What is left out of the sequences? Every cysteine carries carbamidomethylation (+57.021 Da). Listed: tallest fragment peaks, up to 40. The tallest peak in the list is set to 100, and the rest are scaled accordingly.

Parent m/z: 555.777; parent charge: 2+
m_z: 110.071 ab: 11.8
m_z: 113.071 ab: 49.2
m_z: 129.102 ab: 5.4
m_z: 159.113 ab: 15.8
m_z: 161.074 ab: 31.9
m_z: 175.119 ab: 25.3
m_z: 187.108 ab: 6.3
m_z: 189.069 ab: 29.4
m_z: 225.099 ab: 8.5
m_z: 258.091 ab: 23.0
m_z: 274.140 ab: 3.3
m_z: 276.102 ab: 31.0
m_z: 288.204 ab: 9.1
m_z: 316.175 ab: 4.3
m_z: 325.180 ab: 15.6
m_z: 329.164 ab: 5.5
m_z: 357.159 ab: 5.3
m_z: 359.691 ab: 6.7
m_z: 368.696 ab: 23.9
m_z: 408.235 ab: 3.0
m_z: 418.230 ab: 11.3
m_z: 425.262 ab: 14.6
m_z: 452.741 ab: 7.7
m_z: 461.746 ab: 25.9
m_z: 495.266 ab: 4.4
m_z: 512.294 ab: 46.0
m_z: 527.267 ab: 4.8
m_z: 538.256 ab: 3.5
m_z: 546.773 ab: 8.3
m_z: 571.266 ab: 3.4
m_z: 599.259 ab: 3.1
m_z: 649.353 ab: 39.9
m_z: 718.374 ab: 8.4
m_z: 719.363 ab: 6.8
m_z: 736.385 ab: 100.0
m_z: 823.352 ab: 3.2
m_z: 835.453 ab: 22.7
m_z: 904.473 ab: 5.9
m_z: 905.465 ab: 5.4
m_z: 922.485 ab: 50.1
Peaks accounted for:
y1 +R 175.119
y2 +I 288.204
y3 +H 425.262
y4 +S 512.294
y5 +H 649.353
y5^2+ 325.180
y6 +S 736.385
y6^2+ 368.696
y7 +V 835.453
y7^2+ 418.230
y8 +S 922.485
y8^2+ 461.746
y9^2+ +M 527.267
b2 +GM 189.069
b3 +S 276.102
b6 +VSH 599.259
b8 +SH 823.352
y3-NH3 408.235
y4-NH3 495.266
y5-H2O^2+ 316.175
y6-H2O 718.374
y6-NH3 719.363
y6-H2O^2+ 359.691
y8-H2O 904.473
y8-NH3 905.465
y8-H2O^2+ 452.741
b3-H2O 258.091
b4-H2O 357.159
a2 161.074
a6 571.266
parent-H2O^2+ 546.773
int SV-CO 159.113
int SV 187.108
int SH 225.099
int SVS 274.140
immonium H 110.071
Possible identities:
1. GMSVSHSHIR, probability 99%
Modifications: none | Calculated mass: 1109.5400 Da | Share of listed intensity explained: 91% | Protein match: Large ribosomal subunit protein bL28 (rpmB, A0A857DHM6) | Protein positions: 15-24 | Protein's organism: Dehalobacter restrictus | Measured neutral mass: 1109.539 Da

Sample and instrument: The sample under study is from Dehalobacter restrictus. Digestion of the proteins employed trypsin. The fragmentation method was HCD, and the measurements were made on Orbitrap Exploris 480.